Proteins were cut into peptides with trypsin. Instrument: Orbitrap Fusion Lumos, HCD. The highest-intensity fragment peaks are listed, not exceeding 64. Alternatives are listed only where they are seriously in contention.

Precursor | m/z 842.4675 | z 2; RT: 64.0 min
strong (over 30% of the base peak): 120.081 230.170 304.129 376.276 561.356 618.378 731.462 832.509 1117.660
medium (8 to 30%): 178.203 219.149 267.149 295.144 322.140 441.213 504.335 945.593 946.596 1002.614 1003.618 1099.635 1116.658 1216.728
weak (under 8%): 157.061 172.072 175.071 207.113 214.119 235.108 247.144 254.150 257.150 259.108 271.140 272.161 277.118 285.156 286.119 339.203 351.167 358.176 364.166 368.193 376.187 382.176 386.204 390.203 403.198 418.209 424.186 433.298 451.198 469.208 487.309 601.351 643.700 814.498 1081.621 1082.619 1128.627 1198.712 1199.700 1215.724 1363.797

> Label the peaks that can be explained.
376.28	y1
504.34	y2
561.36	y3
618.38	y4
731.46	y5
832.51	y6
945.59	y7
1002.61	y8
1116.66	y9
1215.72	y10
175.07	b2
322.14	b3
469.21	b4
487.31	y2-NH3
601.35	y4-NH3
814.50	y6-H2O
1099.64	y9-NH3
157.06	b2-H2O
304.13	b3-H2O
451.20	b4-H2O
441.21	a4
172.07	NG internal
207.11	SF-CO internal
214.12	VN internal
219.15	FV-CO internal
235.11	SF internal
247.14	FV internal
254.15	GLT-H2O internal
267.15	FF-CO internal
271.14	VNG internal
272.16	GLT internal
285.16	NGL internal
295.14	FF internal
364.17	SFF-H2O internal
382.18	SFF internal
386.20	NGLT internal
418.21	FVNG internal
120.08	imm F
230.17	intact tag
946.60	y7+i
1003.62	y8+i

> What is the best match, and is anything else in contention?
SSFFVNGLTLGGQK[+229.1629] - 99%

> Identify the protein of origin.
Profilin-1 (Pfn1, P62962), residues 57 to 70.